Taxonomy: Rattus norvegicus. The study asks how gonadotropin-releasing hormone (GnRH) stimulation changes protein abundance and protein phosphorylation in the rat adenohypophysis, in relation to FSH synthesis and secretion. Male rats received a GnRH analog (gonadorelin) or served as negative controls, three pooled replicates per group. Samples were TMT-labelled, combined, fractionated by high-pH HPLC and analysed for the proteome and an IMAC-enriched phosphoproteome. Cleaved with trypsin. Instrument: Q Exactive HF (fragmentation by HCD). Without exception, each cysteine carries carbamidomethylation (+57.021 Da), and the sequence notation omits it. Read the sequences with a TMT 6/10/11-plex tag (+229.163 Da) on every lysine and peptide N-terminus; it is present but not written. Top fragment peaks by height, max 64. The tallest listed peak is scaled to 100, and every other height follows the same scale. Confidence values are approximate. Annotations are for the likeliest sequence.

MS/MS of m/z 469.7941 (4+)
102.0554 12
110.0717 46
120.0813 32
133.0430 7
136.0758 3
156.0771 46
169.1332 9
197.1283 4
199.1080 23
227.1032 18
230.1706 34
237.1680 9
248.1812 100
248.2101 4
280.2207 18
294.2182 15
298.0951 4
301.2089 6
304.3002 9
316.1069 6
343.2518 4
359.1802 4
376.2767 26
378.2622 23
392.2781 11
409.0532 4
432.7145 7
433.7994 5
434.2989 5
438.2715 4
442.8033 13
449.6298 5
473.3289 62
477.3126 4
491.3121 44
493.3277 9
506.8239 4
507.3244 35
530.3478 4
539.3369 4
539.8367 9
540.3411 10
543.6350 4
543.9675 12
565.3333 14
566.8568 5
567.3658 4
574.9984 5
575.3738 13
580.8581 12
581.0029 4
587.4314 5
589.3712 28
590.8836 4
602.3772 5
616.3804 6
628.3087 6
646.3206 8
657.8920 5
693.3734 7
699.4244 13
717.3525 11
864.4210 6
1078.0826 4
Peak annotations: 102.06 immonium E, 230.17 whole tag, 237.17 y_2^2+, 301.21 b_1, 376.28 y_1, 378.26 b_3^2+, 473.33 y_2, 491.31 b_5^2+, 539.84 b_6^2+, 540.34 b_6^2+ iso1, 580.86 b_7-NH3^2+, 589.37 b_7^2+, 602.38 y_3, 699.42 y_4
Sequence: APKPEPVPEPK
Reliability: 0.99
Elemental formula: C79[13C]12H149N16[15N]3O22
Cleavages seen: 8 of 10
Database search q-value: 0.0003